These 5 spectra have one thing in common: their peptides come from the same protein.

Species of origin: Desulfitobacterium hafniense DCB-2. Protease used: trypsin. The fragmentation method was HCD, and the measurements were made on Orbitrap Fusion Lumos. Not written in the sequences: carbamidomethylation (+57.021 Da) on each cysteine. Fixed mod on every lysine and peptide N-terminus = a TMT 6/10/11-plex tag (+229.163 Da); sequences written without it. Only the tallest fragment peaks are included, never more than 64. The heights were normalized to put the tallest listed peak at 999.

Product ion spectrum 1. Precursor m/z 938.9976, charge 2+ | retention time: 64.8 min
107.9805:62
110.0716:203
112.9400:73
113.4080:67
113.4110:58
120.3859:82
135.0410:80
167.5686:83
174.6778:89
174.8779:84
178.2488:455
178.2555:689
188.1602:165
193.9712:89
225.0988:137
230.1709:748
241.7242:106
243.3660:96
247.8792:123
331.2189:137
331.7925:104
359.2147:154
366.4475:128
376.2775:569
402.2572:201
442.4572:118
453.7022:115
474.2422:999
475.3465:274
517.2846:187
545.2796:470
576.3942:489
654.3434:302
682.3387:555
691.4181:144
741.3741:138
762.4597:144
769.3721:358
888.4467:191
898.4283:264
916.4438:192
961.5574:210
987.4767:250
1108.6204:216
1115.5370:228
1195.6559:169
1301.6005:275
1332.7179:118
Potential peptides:
  EDAHSFAQADTVK (secure)
Assigned peaks:
m/z 110.0716: imm H
m/z 225.0988: HS internal
m/z 230.1709: intact tag
m/z 331.2189: a1
m/z 359.2147: b1
m/z 376.2775: y1
m/z 474.2422: b2
m/z 475.3465: y2
m/z 517.2846: a3
m/z 545.2796: b3
m/z 576.3942: y3
m/z 654.3434: a4
m/z 682.3387: b4
m/z 691.4181: y4
m/z 741.3741: a5
m/z 762.4597: y5
m/z 769.3721: b5
m/z 888.4467: a6
m/z 898.4283: b6-H2O
m/z 916.4438: b6
m/z 961.5574: y7
m/z 987.4767: b7
m/z 1108.6204: y8
m/z 1115.5370: b8
m/z 1195.6559: y9
m/z 1301.6005: b10
m/z 1332.7179: y10

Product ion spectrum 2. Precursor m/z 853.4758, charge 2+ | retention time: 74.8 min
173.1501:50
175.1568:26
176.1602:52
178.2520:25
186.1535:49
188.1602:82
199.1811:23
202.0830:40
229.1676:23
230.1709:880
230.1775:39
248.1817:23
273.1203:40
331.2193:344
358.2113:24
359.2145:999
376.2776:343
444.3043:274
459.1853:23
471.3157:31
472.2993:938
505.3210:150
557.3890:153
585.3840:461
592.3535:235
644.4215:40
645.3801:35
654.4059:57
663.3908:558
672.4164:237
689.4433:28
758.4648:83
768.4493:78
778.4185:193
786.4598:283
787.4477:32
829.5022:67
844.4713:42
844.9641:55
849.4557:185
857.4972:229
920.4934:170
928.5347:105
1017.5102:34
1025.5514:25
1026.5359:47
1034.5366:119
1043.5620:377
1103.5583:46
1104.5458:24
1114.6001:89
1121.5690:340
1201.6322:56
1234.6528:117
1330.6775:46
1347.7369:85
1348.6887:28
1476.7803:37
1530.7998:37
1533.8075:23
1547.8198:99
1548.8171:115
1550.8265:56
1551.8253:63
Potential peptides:
  ELISNAADASEK (secure)
Assigned peaks:
m/z 202.0830: SN internal
m/z 230.1709: intact tag
m/z 273.1203: SNA internal
m/z 331.2193: a1
m/z 359.2145: b1
m/z 376.2776: y1
m/z 444.3043: a2
m/z 472.2993: b2
m/z 505.3210: y2
m/z 557.3890: a3
m/z 585.3840: b3
m/z 592.3535: y3
m/z 644.4215: a4
m/z 645.3801: y4-H2O
m/z 654.4059: b4-H2O
m/z 663.3908: y4
m/z 672.4164: b4
m/z 758.4648: a5
m/z 768.4493: b5-H2O
m/z 778.4185: y5
m/z 786.4598: b5
m/z 829.5022: a6
m/z 844.4713: precursor-H2O++
m/z 844.9641: precursor-NH3++
m/z 849.4557: y6
m/z 857.4972: b6
m/z 920.4934: y7
m/z 928.5347: b7
m/z 1017.5102: y8-NH3
m/z 1025.5514: b8-H2O
m/z 1026.5359: b8-NH3
m/z 1034.5366: y8
m/z 1043.5620: b8
m/z 1103.5583: y9-H2O
m/z 1104.5458: y9-NH3
m/z 1114.6001: b9
m/z 1121.5690: y9
m/z 1201.6322: b10
m/z 1234.6528: y10
m/z 1330.6775: b11
m/z 1347.7369: y11

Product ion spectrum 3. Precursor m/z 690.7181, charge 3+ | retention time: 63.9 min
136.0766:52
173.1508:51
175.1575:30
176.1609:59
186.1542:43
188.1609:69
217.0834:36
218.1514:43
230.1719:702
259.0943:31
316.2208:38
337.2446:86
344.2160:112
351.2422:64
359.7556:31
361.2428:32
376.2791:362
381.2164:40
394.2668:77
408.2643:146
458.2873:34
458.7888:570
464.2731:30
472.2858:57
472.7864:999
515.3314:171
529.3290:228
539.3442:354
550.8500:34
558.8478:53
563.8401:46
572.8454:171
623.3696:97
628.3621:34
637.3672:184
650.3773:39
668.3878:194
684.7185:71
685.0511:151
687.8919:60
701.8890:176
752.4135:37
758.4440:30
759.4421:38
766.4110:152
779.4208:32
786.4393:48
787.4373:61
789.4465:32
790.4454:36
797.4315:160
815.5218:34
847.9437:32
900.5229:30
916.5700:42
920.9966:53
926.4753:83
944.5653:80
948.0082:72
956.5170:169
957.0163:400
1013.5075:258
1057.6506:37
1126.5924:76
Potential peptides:
  NKNEISEEEYK (secure)
Assigned peaks:
m/z 136.0766: imm Y
m/z 217.0834: SE internal
m/z 230.1719: intact tag
m/z 259.0943: EE internal
m/z 316.2208: a1
m/z 344.2160: b1
m/z 351.2422: b2++
m/z 376.2791: y1
m/z 408.2643: b3++
m/z 464.2731: b4-NH3++
m/z 472.7864: b4++
m/z 529.3290: b5++
m/z 539.3442: y2
m/z 563.8401: b6-H2O++
m/z 572.8454: b6++
m/z 628.3621: b7-H2O++
m/z 637.3672: b7++
m/z 650.3773: y3-H2O
m/z 668.3878: y3
m/z 684.7185: precursor-H2O+++
m/z 685.0511: precursor-NH3+++
m/z 701.8890: b8++
m/z 766.4110: b9++
m/z 779.4208: y4-H2O
m/z 797.4315: y4
m/z 815.5218: b3
m/z 847.9437: b10++
m/z 916.5700: a4
m/z 926.4753: y5
m/z 944.5653: b4
m/z 1013.5075: y6
m/z 1057.6506: b5
m/z 1126.5924: y7

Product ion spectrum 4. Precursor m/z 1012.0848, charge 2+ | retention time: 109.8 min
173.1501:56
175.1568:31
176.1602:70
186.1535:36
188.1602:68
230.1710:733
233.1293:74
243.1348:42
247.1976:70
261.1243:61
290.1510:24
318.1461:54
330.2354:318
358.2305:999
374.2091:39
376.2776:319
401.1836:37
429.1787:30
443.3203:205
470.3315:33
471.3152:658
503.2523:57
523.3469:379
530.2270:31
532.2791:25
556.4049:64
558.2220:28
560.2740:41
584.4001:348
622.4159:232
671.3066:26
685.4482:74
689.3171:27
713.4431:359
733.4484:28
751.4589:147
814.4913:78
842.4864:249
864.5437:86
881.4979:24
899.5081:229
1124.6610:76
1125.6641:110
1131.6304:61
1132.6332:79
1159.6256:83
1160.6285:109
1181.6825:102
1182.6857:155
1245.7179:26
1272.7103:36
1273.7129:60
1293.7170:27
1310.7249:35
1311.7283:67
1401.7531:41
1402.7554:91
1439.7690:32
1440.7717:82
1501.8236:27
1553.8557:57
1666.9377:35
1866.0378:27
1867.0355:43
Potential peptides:
  QIIEEGPYLEVFK (secure)
Assigned peaks:
m/z 230.1710: intact tag
m/z 233.1293: PY-CO internal
m/z 243.1348: IE internal
m/z 261.1243: PY internal
m/z 318.1461: GPY internal
m/z 330.2354: a1
m/z 358.2305: b1
m/z 374.2091: PYL internal
m/z 376.2776: y1
m/z 443.3203: a2
m/z 471.3152: b2
m/z 503.2523: PYLE internal
m/z 523.3469: y2
m/z 556.4049: a3
m/z 584.4001: b3
m/z 622.4159: y3
m/z 685.4482: a4
m/z 713.4431: b4
m/z 733.4484: y4-H2O
m/z 751.4589: y4
m/z 814.4913: a5
m/z 842.4864: b5
m/z 864.5437: y5
m/z 881.4979: b6-H2O
m/z 899.5081: b6
m/z 1124.6610: y7
m/z 1131.6304: a8
m/z 1132.6332: a8 iso1
m/z 1159.6256: b8
m/z 1160.6285: b8 iso1
m/z 1181.6825: y8
m/z 1272.7103: b9
m/z 1310.7249: y9
m/z 1401.7531: b10
m/z 1439.7690: y10

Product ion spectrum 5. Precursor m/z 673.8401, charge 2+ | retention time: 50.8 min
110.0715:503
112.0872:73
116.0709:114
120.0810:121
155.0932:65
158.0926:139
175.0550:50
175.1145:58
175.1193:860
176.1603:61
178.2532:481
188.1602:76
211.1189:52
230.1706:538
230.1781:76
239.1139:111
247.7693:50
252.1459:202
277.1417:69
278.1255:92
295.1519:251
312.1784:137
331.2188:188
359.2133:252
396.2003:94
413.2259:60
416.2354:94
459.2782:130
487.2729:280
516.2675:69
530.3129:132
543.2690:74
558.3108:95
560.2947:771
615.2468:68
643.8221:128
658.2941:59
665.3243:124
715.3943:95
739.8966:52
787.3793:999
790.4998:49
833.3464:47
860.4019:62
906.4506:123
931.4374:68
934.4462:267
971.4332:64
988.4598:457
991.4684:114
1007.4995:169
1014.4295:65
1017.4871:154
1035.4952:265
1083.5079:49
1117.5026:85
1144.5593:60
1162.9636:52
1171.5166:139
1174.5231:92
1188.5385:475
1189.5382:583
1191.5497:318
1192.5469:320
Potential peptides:
  EGAANDFTHR (secure)
Assigned peaks:
m/z 110.0715: imm H
m/z 112.0872: imm R-NH3
m/z 120.0810: imm F
m/z 158.0926: y1-NH3
m/z 175.1193: y1
m/z 211.1189: TH-CO internal
m/z 230.1706: intact tag
m/z 239.1139: TH internal
m/z 295.1519: y2-NH3
m/z 312.1784: y2
m/z 331.2188: a1
m/z 359.2133: b1
m/z 396.2003: y3-NH3
m/z 413.2259: y3
m/z 416.2354: b2
m/z 459.2782: a3
m/z 487.2729: b3
m/z 530.3129: a4
m/z 543.2690: y4-NH3
m/z 558.3108: b4
m/z 560.2947: y4
m/z 658.2941: y5-NH3
m/z 665.3243: precursor-NH3++
m/z 787.3793: b6
m/z 860.4019: y7
m/z 906.4506: a7
m/z 931.4374: y8
m/z 934.4462: b7
m/z 971.4332: y9-NH3
m/z 988.4598: y9
m/z 1007.4995: a8
m/z 1017.4871: b8-H2O
m/z 1035.4952: b8

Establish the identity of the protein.
Chaperone protein HtpG (htpG, Q24VT7).

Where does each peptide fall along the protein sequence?
ELISNAADASEK (34-45), EDAHSFAQADTVK (182-194), NKNEISEEEYK (225-235), EGAANDFTHR (372-381), QIIEEGPYLEVFK (426-438).

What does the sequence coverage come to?
Together they cover 59 out of 614 residues (10%).